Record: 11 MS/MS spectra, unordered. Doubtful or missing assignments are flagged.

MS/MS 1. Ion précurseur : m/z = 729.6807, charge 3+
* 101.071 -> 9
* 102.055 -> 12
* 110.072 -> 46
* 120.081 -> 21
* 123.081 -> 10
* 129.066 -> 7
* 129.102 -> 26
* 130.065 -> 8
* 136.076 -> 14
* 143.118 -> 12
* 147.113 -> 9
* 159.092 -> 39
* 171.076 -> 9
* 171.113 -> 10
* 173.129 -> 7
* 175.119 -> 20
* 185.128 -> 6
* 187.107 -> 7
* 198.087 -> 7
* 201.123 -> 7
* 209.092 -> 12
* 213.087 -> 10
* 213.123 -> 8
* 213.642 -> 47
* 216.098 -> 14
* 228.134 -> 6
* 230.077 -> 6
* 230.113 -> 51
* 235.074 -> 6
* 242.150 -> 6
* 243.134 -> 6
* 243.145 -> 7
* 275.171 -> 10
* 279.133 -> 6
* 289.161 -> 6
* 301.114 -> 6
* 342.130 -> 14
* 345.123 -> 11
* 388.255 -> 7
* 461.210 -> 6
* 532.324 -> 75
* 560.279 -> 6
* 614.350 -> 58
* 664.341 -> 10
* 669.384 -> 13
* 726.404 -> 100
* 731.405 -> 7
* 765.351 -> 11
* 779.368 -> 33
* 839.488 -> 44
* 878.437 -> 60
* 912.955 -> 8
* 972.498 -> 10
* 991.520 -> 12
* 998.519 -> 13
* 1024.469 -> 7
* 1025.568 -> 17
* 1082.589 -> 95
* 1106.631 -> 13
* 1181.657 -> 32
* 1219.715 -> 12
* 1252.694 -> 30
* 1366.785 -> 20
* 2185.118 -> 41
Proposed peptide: AGSM(+15.99)DN(+0.98)GDGIAVGWLGHPIFR
Chance of being right: 0.90
Peak identities: a2 = 101.071, immonium H = 110.072, immonium F = 120.081, b2 = 129.066, internal GI-CO = 143.118, immonium W = 159.092, internal GI = 171.113, y1 = 175.119, internal IA = 185.128, b3-H2O = 198.087, b3 = 216.098, internal AVG = 228.134, internal GDG = 230.077, internal SM(+15.99) = 235.074, internal GIA = 242.150, b4-H2O = 345.123, y4 = 532.324, y5 = 669.384, y6 = 726.404, y7 = 839.488, y17++ = 912.955, y8 = 1025.568, y9 = 1082.589, y10 = 1181.657, y11 = 1252.694

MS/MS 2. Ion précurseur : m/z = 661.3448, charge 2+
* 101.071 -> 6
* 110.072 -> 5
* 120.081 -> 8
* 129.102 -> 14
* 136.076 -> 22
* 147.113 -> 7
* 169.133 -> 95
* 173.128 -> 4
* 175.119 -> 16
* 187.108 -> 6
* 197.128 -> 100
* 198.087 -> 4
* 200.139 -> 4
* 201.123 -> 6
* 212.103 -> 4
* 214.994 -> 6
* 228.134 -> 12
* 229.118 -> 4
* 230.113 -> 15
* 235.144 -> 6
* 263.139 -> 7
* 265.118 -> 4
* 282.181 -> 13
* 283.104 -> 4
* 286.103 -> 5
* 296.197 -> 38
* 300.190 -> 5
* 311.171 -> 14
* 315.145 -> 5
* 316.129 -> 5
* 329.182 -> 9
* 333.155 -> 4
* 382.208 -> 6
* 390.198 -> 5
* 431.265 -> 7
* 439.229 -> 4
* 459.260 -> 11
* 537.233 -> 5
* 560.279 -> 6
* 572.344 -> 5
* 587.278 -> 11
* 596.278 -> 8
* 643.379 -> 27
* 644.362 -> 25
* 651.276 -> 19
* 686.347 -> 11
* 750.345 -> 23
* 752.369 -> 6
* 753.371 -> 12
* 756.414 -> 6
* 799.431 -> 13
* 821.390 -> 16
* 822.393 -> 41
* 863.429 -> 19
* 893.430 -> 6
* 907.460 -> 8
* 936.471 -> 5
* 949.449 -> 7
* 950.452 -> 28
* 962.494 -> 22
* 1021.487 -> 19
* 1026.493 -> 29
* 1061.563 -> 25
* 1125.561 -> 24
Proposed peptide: PVVYLVNM(+15.99)NEK
Chance of being right: 0.99
Peak identities: y1-H2O = 129.102, immonium Y = 136.076, y1 = 147.113, a2 = 169.133, b2 = 197.128, internal VY-CO = 235.144, internal VY = 263.139, b3 = 296.197, y3 = 390.198, a4 = 431.265, b4 = 459.260, y4 = 537.233, b5 = 572.344, y5-CH4SO = 587.278, y5 = 651.276, y6-CH4SO = 686.347, y6 = 750.345, y7-CH4SO = 799.431, y7 = 863.429, y8-CH4SO = 962.494, y8 = 1026.493, y9-CH4SO = 1061.563, y9 = 1125.561

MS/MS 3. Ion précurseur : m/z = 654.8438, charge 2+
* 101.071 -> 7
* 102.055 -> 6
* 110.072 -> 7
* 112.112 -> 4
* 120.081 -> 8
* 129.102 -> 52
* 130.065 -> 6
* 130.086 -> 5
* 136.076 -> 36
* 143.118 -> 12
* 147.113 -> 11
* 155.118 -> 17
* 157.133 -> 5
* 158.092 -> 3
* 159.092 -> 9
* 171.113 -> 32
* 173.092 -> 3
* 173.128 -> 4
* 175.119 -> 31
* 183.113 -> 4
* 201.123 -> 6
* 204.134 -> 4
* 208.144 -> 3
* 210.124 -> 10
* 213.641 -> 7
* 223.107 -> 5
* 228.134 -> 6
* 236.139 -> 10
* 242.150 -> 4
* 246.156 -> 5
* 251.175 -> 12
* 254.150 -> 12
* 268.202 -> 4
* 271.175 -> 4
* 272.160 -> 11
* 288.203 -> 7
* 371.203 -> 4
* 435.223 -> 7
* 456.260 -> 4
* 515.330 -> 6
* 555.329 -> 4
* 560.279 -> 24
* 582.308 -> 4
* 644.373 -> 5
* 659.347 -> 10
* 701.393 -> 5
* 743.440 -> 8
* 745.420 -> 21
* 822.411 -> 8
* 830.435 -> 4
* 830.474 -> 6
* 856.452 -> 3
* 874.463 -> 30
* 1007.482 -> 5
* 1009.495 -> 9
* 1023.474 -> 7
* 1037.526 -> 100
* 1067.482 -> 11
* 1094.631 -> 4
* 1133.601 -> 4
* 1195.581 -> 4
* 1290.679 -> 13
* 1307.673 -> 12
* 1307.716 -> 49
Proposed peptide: (+42.01)-TKYETELNLR
Chance of being right: 0.60
Other contenders: TK(+42.01)YETELNLR, 0.25
The fragments leave the site open.
Peak identities, taking the likeliest candidate: immonium E = 102.055, immonium Y = 136.076, y1-NH3 = 158.092, y1 = 175.119, b2-H2O = 254.150, y2-NH3 = 271.175, b2 = 272.160, y2 = 288.203, b3 = 435.223, y4 = 515.330, y5 = 644.373, y6 = 745.420, y7-H2O = 856.452, y7 = 874.463, y8 = 1037.526

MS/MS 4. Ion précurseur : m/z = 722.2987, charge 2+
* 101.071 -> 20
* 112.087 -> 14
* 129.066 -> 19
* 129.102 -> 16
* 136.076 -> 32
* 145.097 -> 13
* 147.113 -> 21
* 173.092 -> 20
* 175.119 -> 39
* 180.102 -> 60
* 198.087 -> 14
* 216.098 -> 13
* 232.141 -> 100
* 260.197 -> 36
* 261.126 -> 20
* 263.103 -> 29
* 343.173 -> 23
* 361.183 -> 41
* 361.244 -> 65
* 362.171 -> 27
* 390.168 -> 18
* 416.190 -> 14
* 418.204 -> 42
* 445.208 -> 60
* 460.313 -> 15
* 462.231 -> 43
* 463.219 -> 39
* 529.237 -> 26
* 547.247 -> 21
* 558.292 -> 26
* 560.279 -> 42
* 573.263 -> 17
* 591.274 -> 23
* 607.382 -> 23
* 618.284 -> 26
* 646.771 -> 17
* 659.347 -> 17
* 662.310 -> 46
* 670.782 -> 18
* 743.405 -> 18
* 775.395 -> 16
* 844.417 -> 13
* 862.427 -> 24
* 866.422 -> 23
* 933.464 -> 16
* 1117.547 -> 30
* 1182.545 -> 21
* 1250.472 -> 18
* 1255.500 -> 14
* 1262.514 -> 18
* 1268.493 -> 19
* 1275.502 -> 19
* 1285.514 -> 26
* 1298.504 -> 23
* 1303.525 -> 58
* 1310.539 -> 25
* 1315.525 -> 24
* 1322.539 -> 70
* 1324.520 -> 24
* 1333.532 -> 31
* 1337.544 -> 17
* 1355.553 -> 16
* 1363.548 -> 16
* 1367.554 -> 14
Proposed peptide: QSLEASLAETEGR + an iron(III) ion in place of three protons (+52.911 Da) (site open)
Chance of being right: 0.90
Peak identities: a1 = 101.071, immonium R-NH3 = 112.087, y1 = 175.119, b2-H2O = 198.087, b2 = 216.098, y2 = 232.141, y3-H2O = 343.173, y3 = 361.183, y4-NH3 = 445.208, y4 = 462.231, y5-H2O = 573.263, y5 = 591.274, y6 = 662.310, y7 = 775.395, y8-H2O = 844.417, y8 = 862.427, y9 = 933.464, y12-NH3 = 1298.504, y12 = 1315.525

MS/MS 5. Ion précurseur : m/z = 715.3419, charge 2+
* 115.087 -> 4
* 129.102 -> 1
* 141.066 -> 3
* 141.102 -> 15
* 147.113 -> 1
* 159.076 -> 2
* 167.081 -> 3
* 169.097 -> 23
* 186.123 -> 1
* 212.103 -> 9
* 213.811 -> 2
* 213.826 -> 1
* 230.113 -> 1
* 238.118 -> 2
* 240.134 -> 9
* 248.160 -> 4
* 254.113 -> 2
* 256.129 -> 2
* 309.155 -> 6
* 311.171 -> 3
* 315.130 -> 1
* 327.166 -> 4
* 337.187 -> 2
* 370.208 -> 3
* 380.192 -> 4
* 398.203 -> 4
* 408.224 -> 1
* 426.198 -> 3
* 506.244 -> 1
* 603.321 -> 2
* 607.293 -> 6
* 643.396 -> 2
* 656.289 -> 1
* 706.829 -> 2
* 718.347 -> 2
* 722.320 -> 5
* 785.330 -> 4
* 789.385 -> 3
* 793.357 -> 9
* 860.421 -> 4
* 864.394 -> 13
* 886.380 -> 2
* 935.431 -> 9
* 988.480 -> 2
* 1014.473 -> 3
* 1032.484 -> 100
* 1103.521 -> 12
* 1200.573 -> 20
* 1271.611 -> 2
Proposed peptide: APASAPAAADTEETK
Chance of being right: 0.75
Other contenders: none of these, 0.25
Peak identities: y1-H2O = 129.102, internal AS-H2O = 141.066, a2 = 141.102, y1 = 147.113, internal AS = 159.076, b2 = 169.097, internal ASA-H2O = 212.103, internal ASA = 230.113, internal PAS-H2O = 238.118, b3 = 240.134, y2 = 248.160, internal PAS = 256.129, b4-H2O = 309.155, internal APAA = 311.171, b4 = 327.166, a5 = 370.208, b5-H2O = 380.192, b5 = 398.203, internal PAAAD = 426.198, y4 = 506.244, y5 = 607.293, precursor-NH3++ = 706.829, y6 = 722.320, y7 = 793.357, y8 = 864.394, y9 = 935.431, y10-H2O = 1014.473, y10 = 1032.484, y11 = 1103.521

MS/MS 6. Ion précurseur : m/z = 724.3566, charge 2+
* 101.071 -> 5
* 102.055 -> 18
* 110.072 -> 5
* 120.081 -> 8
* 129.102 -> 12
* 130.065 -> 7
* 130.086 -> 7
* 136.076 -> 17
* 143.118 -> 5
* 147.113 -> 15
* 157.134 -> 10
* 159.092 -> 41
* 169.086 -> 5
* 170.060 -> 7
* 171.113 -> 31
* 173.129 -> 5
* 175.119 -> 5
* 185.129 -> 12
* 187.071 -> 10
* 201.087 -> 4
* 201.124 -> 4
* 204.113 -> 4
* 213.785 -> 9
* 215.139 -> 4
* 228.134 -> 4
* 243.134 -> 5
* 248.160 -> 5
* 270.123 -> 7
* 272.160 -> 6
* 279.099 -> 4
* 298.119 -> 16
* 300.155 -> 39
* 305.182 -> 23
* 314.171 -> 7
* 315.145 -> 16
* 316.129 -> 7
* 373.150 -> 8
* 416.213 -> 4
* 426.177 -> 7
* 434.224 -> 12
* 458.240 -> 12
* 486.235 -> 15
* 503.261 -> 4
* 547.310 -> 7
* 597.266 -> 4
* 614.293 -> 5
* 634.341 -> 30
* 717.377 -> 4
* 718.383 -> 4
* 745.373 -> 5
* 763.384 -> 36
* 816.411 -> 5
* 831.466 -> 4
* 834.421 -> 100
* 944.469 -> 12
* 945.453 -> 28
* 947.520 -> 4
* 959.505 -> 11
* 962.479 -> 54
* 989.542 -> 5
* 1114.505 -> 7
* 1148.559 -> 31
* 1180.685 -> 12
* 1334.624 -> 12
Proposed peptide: LGEWQAESLEGTK
Chance of being right: 0.99
Peak identities: immonium Q = 101.071, immonium E = 102.055, y1-H2O = 129.102, y1-NH3 = 130.086, a2 = 143.118, y1 = 147.113, immonium W = 159.092, b2 = 171.113, internal SL-CO = 173.129, internal GE = 187.071, internal AE = 201.087, internal SL = 201.124, internal LE-CO = 215.139, internal LE = 243.134, y2 = 248.160, a3 = 272.160, internal EW-H2O = 298.119, b3 = 300.155, y3 = 305.182, internal WQ = 315.145, internal EW = 316.129, internal GEW = 373.150, y4-H2O = 416.213, y4 = 434.224, a4 = 458.240, b4 = 486.235, y5 = 547.310, b5-NH3 = 597.266, b5 = 614.293, y6 = 634.341, y7-H2O = 745.373, y7 = 763.384, y8-H2O = 816.411, y8 = 834.421, y9-H2O = 944.469, y9-NH3 = 945.453, y9 = 962.479, y10 = 1148.559, y12 = 1334.624

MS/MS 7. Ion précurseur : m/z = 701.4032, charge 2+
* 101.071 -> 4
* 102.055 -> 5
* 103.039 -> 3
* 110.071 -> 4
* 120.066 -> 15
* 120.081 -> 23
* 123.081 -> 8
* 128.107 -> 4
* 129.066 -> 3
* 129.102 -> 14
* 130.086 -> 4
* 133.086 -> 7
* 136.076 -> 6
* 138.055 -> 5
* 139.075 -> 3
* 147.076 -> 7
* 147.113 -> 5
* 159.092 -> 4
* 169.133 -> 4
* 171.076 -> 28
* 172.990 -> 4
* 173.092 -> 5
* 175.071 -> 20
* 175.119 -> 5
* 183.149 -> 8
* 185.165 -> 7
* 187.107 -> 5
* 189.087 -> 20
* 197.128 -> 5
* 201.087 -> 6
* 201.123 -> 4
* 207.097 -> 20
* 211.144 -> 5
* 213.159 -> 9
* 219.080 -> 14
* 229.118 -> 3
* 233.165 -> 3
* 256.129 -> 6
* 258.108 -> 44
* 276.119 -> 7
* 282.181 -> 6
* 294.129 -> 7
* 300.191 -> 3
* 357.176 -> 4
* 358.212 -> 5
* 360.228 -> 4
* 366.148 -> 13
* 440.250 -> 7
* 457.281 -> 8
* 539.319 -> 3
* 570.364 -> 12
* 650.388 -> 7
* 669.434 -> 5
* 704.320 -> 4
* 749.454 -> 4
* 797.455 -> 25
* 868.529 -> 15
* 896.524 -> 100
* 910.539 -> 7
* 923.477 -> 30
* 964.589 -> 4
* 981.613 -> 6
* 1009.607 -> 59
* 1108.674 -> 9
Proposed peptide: (+26.02)-LGDKPLFVLVSST
Chance of being right: 0.90
Peak identities: y1-H2O = 102.055, y1 = 120.066, immonium F = 120.081, internal SS-CO = 147.076, a2 = 169.133, internal SS = 175.071, internal PL-CO = 183.149, internal VL-CO = 185.165, internal VS = 187.107, y2-H2O = 189.087, b2 = 197.128, y2 = 207.097, internal PL = 211.144, internal VL = 213.159, y3-H2O = 276.119, internal LVS-H2O = 282.181, y3 = 294.129, internal LVS = 300.191, internal PLF = 358.212, internal LFV = 360.228, b4 = 440.250, internal PLFV = 457.281, internal PLFVL = 570.364, b6 = 650.388, internal PLFVLV = 669.434, b7 = 797.455, a8 = 868.529, b8 = 896.524, a9 = 981.613, b9 = 1009.607, b10 = 1108.674

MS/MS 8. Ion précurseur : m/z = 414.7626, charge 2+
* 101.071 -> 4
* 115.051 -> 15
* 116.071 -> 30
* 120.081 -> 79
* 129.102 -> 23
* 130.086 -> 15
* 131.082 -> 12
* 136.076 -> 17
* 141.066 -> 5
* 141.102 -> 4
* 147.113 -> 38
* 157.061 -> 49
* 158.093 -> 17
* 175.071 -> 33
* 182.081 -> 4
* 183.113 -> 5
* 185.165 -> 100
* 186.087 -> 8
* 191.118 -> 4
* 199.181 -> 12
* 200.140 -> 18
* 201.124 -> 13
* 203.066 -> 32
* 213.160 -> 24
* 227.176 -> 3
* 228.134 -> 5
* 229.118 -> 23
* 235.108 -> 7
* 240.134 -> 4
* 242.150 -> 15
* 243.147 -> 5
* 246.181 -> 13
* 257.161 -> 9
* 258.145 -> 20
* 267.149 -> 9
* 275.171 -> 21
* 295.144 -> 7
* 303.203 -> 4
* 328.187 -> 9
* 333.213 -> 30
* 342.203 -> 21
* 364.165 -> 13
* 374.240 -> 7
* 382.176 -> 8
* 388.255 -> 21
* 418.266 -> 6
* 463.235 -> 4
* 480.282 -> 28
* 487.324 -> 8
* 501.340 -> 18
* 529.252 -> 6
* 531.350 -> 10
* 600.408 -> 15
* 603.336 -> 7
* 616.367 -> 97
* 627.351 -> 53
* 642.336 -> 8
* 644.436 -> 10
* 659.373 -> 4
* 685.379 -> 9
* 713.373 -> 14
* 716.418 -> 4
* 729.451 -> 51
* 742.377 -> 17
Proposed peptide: N(+0.98)LILAGVK
Chance of being right: 0.90
Peak identities: y1-H2O = 129.102, y1-NH3 = 130.086, y1 = 147.113, a2 = 201.124, b2 = 229.118, y2 = 246.181, y3 = 303.203, b3 = 342.203, y4 = 374.240, y5 = 487.324, y6 = 600.408
Likely interfering peptide: VLDILQK, 2+, precursor 414.76. Ions: b2 = 213.160, y2 = 275.171, b3 = 328.187, y3 = 388.255, y4 = 501.340, y5 = 616.367, y6 = 729.451

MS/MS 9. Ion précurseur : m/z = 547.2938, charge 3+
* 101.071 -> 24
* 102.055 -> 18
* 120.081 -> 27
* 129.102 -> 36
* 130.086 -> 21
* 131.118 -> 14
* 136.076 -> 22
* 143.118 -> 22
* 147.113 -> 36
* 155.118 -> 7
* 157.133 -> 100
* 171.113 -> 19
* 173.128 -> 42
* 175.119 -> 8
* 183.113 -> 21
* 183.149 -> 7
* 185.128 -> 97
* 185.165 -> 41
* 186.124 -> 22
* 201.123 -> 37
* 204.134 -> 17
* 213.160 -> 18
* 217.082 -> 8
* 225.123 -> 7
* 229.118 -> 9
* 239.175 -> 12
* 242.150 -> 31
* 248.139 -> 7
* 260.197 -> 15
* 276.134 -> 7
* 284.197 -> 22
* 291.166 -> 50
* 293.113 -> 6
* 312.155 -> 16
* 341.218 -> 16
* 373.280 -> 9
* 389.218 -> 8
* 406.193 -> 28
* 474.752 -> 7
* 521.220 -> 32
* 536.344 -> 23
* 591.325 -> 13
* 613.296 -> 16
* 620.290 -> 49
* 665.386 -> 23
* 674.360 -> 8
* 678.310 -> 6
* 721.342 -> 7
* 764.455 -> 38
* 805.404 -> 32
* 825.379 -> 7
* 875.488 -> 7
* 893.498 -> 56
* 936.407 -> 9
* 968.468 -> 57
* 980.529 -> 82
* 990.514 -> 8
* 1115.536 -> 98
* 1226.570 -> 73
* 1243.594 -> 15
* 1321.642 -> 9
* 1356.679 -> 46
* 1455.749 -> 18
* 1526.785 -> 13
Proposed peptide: LAVLQFYK(+57.02)VDDSGK
Chance of being right: 0.90
Peak identities: immonium Q = 101.071, immonium F = 120.081, y1-H2O = 129.102, y1-NH3 = 130.086, immonium Y = 136.076, internal AV-CO = 143.118, y1 = 147.113, a2 = 157.133, internal AV = 171.113, b2 = 185.128, internal VL-CO = 185.165, y2-H2O = 186.124, y2 = 204.134, internal VL = 213.160, internal LQ = 242.150, internal QF-CO = 248.139, internal QF = 276.134, b3 = 284.197, y3 = 291.166, internal VLQ = 341.218, internal LQF = 389.218, y4 = 406.193, y5 = 521.220, y10-H2O++ = 613.296, y6 = 620.290, y7 = 805.404, y8 = 968.468, y9 = 1115.536, y10-NH3 = 1226.570, y10 = 1243.594, y11 = 1356.679, y12 = 1455.749, y13 = 1526.785

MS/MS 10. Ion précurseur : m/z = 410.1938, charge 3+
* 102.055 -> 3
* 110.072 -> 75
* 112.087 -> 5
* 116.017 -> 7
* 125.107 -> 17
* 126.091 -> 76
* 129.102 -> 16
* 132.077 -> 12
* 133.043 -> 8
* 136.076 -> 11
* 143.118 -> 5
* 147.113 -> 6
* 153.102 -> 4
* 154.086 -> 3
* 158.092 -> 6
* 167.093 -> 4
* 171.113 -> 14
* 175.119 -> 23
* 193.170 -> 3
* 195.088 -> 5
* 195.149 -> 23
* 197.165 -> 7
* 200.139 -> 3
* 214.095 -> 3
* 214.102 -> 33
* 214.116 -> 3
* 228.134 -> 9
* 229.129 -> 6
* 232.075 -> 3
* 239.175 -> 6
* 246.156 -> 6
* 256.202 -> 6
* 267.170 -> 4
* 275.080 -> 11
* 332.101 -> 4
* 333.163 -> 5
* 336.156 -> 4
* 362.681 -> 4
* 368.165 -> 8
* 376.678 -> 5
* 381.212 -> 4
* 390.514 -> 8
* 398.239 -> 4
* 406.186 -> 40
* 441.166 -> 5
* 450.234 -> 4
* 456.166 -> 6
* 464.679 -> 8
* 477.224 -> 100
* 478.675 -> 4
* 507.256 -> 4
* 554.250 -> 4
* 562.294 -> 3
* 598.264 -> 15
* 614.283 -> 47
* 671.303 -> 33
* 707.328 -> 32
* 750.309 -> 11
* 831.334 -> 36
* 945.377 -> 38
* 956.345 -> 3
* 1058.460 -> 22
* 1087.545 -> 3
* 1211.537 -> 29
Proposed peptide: (+42.01)-KINC(+57.02)GHAC(+57.02)AR
Chance of being right: 0.90
Peak identities: immonium H = 110.072, immonium R-NH3 = 112.087, immonium C(cam) = 133.043, a1 = 143.118, y1-NH3 = 158.092, internal GH-CO = 167.093, b1 = 171.113, y1 = 175.119, internal GH = 195.088, internal IN-CO = 200.139, internal IN = 228.134, y2-NH3 = 229.129, internal AC(+57.02) = 232.075, y2 = 246.156, a2 = 256.202, b2-NH3 = 267.170, internal NC(+57.02) = 275.080, internal NC(+57.02)G = 332.101, y6++ = 336.156, b6-NH3++ = 368.165, b6++ = 376.678, b3-NH3 = 381.212, b3 = 398.239, y3 = 406.186, y8-NH3++ = 464.679, y4 = 477.224, b5-NH3 = 598.264, y5 = 614.283, y6 = 671.303, y7 = 831.334, y8 = 945.377, y9 = 1058.460

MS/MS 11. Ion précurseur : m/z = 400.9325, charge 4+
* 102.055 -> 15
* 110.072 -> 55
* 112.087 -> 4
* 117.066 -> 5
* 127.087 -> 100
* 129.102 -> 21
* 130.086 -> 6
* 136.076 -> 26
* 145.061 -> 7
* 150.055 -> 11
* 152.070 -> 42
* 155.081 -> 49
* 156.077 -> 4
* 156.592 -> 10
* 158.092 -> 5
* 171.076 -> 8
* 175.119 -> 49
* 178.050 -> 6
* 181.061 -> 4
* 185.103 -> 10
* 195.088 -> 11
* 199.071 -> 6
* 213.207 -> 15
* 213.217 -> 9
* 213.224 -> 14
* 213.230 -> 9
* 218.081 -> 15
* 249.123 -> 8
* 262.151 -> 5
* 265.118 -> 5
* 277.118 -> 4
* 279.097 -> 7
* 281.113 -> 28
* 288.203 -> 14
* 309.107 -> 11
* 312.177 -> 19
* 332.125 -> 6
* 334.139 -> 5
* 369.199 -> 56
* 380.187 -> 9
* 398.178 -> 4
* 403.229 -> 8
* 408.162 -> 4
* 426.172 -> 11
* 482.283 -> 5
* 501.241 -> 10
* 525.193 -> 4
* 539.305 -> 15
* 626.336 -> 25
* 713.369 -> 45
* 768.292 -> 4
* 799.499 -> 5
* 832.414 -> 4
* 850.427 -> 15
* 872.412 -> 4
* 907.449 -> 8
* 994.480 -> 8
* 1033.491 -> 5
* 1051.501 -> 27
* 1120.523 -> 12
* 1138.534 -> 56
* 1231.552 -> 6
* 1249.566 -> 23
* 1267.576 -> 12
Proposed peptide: GP(+15.99)YESGSGHSSGLGHR
Chance of being right: 0.70
Other contenders: none of these, 0.30
Peak identities: immonium E = 102.055, immonium H = 110.072, immonium R-NH3 = 112.087, internal SG-CO = 117.066, immonium Y = 136.076, internal SG = 145.061, y2++ = 156.592, y1-NH3 = 158.092, b2 = 171.076, y1 = 175.119, y3++ = 185.103, internal GH = 195.088, internal P(+15.99)Y-CO = 249.123, internal P(+15.99)Y = 277.118, y2 = 312.177, b3 = 334.139, y3 = 369.199, y12+++ = 380.187, y4 = 482.283, y5 = 539.305, y6 = 626.336, y7 = 713.369, y8-H2O = 832.414, y8 = 850.427, y9 = 907.449, y10 = 994.480, y11-H2O = 1033.491, y11 = 1051.501, y12-H2O = 1120.523, y12 = 1138.534, y13-H2O = 1249.566, y13 = 1267.576

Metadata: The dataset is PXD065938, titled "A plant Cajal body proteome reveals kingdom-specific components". The sample under study is from Nicotiana benthamiana. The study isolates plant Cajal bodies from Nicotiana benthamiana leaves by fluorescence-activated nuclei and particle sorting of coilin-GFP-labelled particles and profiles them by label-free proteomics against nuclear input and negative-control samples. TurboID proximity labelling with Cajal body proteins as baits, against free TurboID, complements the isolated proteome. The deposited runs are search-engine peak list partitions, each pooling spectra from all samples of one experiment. The enzyme used for digestion was trypsin. Processing: isotope clusters collapsed and converted to charge 1; other peaks left as measured.